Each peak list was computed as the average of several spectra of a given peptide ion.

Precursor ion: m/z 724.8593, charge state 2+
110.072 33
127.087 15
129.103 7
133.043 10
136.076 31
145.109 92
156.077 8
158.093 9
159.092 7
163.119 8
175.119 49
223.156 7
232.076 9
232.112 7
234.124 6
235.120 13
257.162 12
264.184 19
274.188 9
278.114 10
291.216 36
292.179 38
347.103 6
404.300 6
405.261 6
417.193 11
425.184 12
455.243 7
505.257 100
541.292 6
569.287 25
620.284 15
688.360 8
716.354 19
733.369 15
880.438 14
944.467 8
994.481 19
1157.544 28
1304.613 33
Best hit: [+144.1021]-FYNFLDAC[+57.0215]VR
Confidence: 99%
Elemental formula: C64[13C]3H97N16[15N]O17S
Share of listed intensity explained: 75%
Cleavages seen: 8 of 9
Order not fixed by the main ion series: A7-C8
Fragment matches:
110.072 33 ?
127.087 15 ?
129.103 7 ?
133.043 10 immonium C(cam)
136.076 31 immonium Y
145.109 92 tag ion
156.077 8 ?
158.093 9 y1-NH3
159.092 7 ?
163.119 8 ?
175.119 49 y1
223.156 7 ?
232.076 9 AC[+57.0215] internal
232.112 7 ?
234.124 6 ?
235.120 13 ?
257.162 12 y2-NH3
264.184 19 a1
274.188 9 y2
278.114 10 YN internal
291.216 36 ?
292.179 38 b1
347.103 6 DAC[+57.0215] internal
404.300 6 ?
405.261 6 ?
417.193 11 y3-NH3
425.184 12 YNF internal
455.243 7 b2
505.257 100 y4
541.292 6 a3
569.287 25 b3
620.284 15 y5
688.360 8 a4
716.354 19 b4
733.369 15 y6
880.438 14 y7
944.467 8 b6
994.481 19 y8
1157.544 28 y9
1304.613 33 ?

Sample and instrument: The analysed material came from Plasmodium falciparum. Fragmentation mode: HCD.